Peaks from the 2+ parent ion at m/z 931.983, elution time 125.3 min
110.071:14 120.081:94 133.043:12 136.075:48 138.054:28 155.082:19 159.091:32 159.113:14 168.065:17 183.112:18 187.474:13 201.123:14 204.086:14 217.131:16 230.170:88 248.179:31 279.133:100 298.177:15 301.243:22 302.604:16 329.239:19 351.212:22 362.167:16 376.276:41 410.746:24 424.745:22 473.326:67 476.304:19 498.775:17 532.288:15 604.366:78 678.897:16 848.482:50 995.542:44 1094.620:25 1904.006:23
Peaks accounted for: {"279.133": "y2 +PY", "329.239": "b1 +[TMT6plex]-V", "476.304": "b2 +F", "604.366": "b3 +Q", "848.482": "b5 +PF", "995.542": "b6 +F", "1094.620": "b7 +V", "362.167": "y3-64", "301.243": "a1", "120.081": "immonium F", "136.075": "immonium Y", "230.170": "whole tag"}
Proposed sequence: [TMT6plex]-VFQPFFVELTM[Oxidation]PY (99%)
Elemental formula: C89[13C]4H132N15[15N]O22S | Matched intensity: 54% | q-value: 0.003 | Taxon: Bos taurus | Peptide ends: one end was not made by the enzyme | Order taken from the database: P4-F5, E8-M11, P12-Y13

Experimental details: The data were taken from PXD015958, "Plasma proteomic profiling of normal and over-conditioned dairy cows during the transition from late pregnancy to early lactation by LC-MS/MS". Source species: Bos taurus. Sample conditions: strain: Holstein; material: blood plasma. Protein cleavage by trypsin. Spectra were acquired on Q Exactive Plus.